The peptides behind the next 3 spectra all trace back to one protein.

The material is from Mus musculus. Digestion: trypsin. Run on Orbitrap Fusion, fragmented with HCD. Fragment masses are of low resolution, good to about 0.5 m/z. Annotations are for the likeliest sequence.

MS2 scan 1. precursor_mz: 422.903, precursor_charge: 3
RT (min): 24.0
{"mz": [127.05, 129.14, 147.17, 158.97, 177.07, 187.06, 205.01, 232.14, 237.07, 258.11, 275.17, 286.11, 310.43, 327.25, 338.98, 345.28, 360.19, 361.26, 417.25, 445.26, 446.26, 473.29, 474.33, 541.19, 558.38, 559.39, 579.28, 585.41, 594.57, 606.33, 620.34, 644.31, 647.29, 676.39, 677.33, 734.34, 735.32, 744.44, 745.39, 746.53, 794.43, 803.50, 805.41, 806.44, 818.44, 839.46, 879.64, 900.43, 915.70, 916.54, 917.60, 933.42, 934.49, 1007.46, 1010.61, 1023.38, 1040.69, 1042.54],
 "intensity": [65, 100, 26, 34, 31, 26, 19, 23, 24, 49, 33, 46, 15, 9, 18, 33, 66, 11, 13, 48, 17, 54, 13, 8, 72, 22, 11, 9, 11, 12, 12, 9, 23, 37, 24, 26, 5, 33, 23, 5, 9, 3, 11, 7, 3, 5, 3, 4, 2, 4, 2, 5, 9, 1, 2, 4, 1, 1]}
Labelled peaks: 147.17 y1+, 360.19 y3+, 473.29 y4+, 237.07 y4++, 620.34 y5+, 338.98 y6++, 734.34 y7+, 805.41 y8+, 934.49 y9+, 541.19 y10++, 647.29 b7+, 794.43 b8+, 129.14 y1-H2O+, 286.11 y2-NH3+, 916.54 y9-H2O+, 445.26 b9-H2O++ or b4-NH3+, 417.25 p-H2O+++, 361.26 y3+ 13C, 474.33 y4+ 13C, 735.32 y7+ 13C, 806.44 y8+ 13C, 917.60 y9-H2O+ 13C
Candidate: KGFEAGGFLGRK, 0.99

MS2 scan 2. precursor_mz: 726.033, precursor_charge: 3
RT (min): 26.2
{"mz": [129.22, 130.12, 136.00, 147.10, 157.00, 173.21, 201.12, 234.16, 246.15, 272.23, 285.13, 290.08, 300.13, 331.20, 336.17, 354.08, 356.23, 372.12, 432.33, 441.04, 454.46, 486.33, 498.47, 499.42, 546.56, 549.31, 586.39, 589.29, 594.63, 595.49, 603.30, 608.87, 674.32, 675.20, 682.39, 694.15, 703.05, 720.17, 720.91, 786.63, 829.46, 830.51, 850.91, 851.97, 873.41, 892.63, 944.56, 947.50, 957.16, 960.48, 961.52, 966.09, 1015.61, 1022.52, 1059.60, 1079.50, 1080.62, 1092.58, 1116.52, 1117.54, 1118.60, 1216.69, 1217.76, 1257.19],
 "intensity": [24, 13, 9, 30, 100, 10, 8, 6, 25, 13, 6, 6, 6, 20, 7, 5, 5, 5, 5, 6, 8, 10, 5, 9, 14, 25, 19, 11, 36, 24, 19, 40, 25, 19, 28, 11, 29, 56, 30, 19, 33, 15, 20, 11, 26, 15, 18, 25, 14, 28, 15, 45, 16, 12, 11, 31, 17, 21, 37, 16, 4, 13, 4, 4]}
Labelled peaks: 147.10 y1+, 246.15 y2+, 829.46 y8+, 960.48 y9+, 549.31 y10++, 201.12 b2+, 486.33 b4+, 682.39 b6+, 1022.52 b9+, 1079.50 b10+, 1216.69 b11+, 608.87 b11++, 674.32 b12++, 703.05 b13++, 850.91 b16++, 966.09 b18++, 1015.61 b19++, 586.39 y5-H2O+, 892.63 b17-H2O++, 957.16 b18-H2O++, 173.21 a2+, 720.17 p-H2O+++, 830.51 y8+ 13C, 961.52 y9+ 13C, 1080.62 b10+ 13C, 1217.76 b11+ 13C
Candidate: SIERPVPENGHMGPAQTEVK, 0.99

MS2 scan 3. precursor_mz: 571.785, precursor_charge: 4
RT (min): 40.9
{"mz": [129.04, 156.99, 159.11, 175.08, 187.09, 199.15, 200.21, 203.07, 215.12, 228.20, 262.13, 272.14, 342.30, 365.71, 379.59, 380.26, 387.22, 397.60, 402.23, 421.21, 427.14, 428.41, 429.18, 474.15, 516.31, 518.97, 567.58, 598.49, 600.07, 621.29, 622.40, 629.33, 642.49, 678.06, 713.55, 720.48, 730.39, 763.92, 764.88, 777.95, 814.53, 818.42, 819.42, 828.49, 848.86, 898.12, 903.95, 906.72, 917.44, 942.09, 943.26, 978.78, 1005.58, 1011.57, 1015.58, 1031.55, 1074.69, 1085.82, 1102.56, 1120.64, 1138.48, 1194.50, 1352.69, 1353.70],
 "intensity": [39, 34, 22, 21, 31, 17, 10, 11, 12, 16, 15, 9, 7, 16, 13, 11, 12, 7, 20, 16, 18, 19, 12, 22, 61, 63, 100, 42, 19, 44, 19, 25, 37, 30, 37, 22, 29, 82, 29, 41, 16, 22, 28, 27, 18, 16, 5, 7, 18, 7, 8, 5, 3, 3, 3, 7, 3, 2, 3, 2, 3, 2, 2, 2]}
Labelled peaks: 175.08 y1+, 402.23 y3+, 516.31 y4+, 629.33 y5+, 730.39 y6+, 365.71 y6++, 1005.58 y8+, 1120.64 y9+, 720.48 y11++, 763.92 y12++, 387.22 b3+, 474.15 b4+, 621.29 b5+, 379.59 b6++, 427.14 b10+++, 713.55 b11++, 777.95 b12++, 518.97 b12+++, 828.49 b13++, 942.09 b15++, 156.99 y1-H2O+, 272.14 y2-NH3+, 1102.56 y9-H2O+, 819.42 b13-H2O++, 129.04 a1+, 567.58 p-H2O++++, 622.40 b5+ 13C
Candidate: RTESFHSYRDFQTLNLNR, 0.99

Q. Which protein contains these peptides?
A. BTB/POZ domain-containing protein KCTD3 (Kctd3, Q8BFX3).

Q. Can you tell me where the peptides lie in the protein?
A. RTESFHSYRDFQTLNLNR (662-679), SIERPVPENGHMGPAQTEVK (680-699), KGFEAGGFLGRK (757-768).

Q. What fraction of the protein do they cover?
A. Covered residues: 50/815 (6%).